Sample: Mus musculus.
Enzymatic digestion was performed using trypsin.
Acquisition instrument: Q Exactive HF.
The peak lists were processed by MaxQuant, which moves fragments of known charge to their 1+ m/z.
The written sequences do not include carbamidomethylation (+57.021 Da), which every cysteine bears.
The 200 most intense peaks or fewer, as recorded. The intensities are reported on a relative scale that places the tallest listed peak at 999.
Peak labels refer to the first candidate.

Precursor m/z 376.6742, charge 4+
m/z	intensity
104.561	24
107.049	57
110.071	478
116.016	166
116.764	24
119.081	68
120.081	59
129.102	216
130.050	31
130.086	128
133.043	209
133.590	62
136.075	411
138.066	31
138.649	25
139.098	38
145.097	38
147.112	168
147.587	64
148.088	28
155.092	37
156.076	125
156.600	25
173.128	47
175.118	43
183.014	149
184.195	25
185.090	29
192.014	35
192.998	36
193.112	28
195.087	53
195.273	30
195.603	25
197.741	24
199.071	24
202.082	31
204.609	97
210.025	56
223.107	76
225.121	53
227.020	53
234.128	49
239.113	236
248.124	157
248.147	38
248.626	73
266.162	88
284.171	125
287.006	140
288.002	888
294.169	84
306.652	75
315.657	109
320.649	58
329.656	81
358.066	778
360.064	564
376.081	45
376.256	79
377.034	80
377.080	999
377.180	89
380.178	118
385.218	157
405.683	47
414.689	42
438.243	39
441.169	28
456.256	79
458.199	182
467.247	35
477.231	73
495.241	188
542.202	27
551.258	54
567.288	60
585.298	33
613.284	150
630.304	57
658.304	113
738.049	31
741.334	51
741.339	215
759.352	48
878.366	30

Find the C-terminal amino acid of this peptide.
K, that is, lysine.

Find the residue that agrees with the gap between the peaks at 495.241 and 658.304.
The distance between the peaks is 163.063, which fits the residue mass of tyrosine (Y), 163.063.

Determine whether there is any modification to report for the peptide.
Negative.

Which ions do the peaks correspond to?
147.112: y1 +K, 284.171: y2 +H, 385.218: y3 +T, 193.112: y3(2+), 456.256: y4 +A, 585.298: y5 +E, 294.169: b2 +RH, 147.587: b2(2+), 204.609: b3(2+) +N, 495.241: b4 +S, 248.124: b4(2+), 658.304: b5 +Y, 329.656: b5(2+), 759.352: b6 +T, 380.178: b6(2+), 129.102: y1-18, 130.086: y1-17, 266.162: y2-18, 438.243: y4-18, 567.288: y5-18, 414.689: y7-18(2+), 195.603: b3-18(2+), 477.231: b4-18, 320.649: b5-18(2+), 741.339: b6-18, 467.247: a4, 630.304: a5, 110.071: imm H, 133.043: imm C(cam), 136.075: imm Y, 148.088: b2(2+) iso1, 248.626: b4(2+) iso1

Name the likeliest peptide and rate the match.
{"RHNSYTCEATHK": "99%"}

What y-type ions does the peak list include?
y1, y2, y3, y4 and y5.